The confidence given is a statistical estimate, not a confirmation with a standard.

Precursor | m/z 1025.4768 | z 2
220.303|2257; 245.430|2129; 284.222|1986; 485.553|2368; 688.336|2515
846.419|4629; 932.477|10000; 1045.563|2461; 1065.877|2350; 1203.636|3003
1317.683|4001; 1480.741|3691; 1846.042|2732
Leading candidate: NEDPNYNSAIGSQNNLTAK
Chance of being right: 90%
PTMs: none | Calculated monoisotopic mass: 2048.9399 Da | Mass error: -0.4 ppm | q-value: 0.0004 | Protein match: PKD domain containing protein (Fjoh_0604, A5FMD4) | Location: 1028-1046 | Species: Flavobacterium johnsoniae | Observed mass: 2048.939 Da | Order not fixed by the main ion series: N1-D3, P4-N5, S8-A9, G11-K19
Peak annotations: y9 (932.477) | y16^2 (846.419) | y13 (1317.683) | y14 (1480.741) | y12 (1203.636) | y10 (1045.563)

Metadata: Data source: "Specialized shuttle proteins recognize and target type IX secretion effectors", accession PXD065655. The sample derives from Flavobacterium johnsoniae. Sample conditions: strain: CJ1827 (streptomycin-resistant derivative of ATCC 17061); material: cell lysate; medium: Casitone Yeast Extract (CYE); extract: anti-GFP co-immunoprecipitation after DSSO cross-linking. Digested with trypsin. Data acquired on Q Exactive Plus. Charge deconvolution was applied to those fragments whose charge was readable.